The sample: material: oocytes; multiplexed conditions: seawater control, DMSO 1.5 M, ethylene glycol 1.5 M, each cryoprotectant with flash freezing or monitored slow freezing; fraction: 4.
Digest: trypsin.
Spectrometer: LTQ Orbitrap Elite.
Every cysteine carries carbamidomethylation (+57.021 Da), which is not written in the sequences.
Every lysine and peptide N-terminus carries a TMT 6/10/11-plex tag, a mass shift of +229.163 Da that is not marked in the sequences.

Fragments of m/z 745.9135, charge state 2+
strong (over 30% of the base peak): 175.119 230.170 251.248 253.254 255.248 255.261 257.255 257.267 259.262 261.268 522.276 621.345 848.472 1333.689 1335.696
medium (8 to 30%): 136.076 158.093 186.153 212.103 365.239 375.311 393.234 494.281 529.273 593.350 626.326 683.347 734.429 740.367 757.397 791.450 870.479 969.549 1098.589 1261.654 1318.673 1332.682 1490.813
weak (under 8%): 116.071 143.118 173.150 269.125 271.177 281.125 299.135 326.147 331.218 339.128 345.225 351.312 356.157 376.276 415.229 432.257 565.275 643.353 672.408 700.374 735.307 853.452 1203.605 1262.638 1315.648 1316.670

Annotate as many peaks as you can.
136.076,Imm-Y
158.093,y1-NH3
175.119,y1
212.103,int(GGP)
230.170,intact tag
269.125,int(GPN)
271.177,y2-NH3
281.125,int(PNS-H2O)
299.135,int(PNS)
326.147,int(GGPN)
345.225,y3
356.157,int(GPNS)
365.239,a1
393.234,b1
415.229,y4-NH3
432.257,y4
494.281,a2
522.276,b2
529.273,y5-NH3
593.350,a3
621.345,b3
626.326,y6-NH3
643.353,y6
683.347,y7-NH3
700.374,y7
734.429,b4
740.367,y8-NH3
757.397,y8
791.450,b5
848.472,b6
853.452,y9-NH3
870.479,y9
969.549,y10
1098.589,y11
1490.813,prec

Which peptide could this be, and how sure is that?
* YEVLGGPNSGLR, 99%

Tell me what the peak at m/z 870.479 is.
Peak at m/z 870.479, assigned y9: the last 9 residues (LGGPNSGLR), charge 1+.